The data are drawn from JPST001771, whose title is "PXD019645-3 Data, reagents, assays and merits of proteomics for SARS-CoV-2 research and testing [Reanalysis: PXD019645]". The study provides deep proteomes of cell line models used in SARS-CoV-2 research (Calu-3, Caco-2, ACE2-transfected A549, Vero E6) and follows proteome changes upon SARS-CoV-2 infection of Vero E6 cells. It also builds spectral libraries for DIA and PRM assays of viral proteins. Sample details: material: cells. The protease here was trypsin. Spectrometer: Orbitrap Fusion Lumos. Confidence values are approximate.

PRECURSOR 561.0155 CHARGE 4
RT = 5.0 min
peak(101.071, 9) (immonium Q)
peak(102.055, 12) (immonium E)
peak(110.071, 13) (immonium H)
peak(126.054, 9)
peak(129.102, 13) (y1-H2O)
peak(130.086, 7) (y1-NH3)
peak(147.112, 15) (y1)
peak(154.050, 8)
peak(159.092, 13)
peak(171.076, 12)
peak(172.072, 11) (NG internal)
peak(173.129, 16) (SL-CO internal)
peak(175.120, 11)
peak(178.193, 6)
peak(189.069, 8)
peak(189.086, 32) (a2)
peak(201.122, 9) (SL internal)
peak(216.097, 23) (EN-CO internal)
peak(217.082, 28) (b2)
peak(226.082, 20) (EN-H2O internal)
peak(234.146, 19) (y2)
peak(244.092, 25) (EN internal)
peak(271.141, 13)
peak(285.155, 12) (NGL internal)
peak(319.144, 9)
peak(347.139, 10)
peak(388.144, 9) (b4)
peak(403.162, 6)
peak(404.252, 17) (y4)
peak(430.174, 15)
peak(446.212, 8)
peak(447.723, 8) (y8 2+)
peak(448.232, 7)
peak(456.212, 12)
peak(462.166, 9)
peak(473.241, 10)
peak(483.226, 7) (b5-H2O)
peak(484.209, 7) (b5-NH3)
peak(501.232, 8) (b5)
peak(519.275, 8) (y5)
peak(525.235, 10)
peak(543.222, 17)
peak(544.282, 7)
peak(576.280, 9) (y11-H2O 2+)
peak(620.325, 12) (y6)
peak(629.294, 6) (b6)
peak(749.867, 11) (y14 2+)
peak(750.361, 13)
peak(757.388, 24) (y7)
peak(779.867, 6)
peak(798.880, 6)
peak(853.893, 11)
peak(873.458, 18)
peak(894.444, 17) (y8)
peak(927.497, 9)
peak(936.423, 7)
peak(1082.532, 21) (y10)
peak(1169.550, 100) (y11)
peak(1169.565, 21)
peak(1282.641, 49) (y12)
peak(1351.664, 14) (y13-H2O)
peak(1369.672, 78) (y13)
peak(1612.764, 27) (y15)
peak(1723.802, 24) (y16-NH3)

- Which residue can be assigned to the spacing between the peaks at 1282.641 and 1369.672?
  The residue matching the gap of 87.031 is serine (S), residue mass 87.032.

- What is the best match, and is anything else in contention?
  * SENGLQNESLSSTHHTDGLSK: firm, 99%

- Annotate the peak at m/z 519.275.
  The peak at m/z 519.275 comes from y5, that is, the last 5 residues (DGLSK), charge 1+.

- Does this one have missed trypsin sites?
  No, none.